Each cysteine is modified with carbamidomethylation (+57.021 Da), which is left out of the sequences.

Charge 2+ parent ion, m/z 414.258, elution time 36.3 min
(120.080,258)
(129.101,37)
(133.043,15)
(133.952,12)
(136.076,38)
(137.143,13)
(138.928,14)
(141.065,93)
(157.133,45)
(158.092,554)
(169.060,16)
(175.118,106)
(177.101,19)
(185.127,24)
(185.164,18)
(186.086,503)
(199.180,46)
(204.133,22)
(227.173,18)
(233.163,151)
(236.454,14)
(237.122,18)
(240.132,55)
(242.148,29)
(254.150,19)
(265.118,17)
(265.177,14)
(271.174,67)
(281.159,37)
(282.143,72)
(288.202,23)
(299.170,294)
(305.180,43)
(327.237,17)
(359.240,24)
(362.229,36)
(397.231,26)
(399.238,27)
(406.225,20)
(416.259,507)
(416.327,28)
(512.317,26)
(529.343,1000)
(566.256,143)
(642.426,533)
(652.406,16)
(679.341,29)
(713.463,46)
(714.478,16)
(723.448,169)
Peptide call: NAILGALR
P(correct): 0.98
Close rivals: none
Modified residues: none
Chemical formula: C36H66N12O10
Cleavages seen: 7 of 7
Residues the ladder does not order: none
Peaks accounted for:
- 157.133: AI-CO internal
- 158.092: a2
- 169.060: b2-NH3
- 175.118: y1
- 185.127: AI internal
- 186.086: b2
- 199.180: IL-CO internal
- 227.173: IL internal
- 242.148: LGA internal
- 265.177: y5^2+
- 271.174: a3
- 281.159: b3-H2O
- 282.143: b3-NH3
- 288.202: y2
- 299.170: b3
- 359.240: y3
- 416.259: y4
- 512.317: y5-NH3
- 529.343: y5
- 642.426: y6
- 713.463: y7

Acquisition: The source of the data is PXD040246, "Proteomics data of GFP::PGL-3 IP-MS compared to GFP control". The sample analysed here came from Caenorhabditis elegans. Sample conditions: material: embryos; treatment: heat stress (26 °C); extract: GFP-Trap immunoprecipitation. Peptides were produced with trypsin as the protease. Note that the data were acquired on Orbitrap Exploris 480 with HCD fragmentation.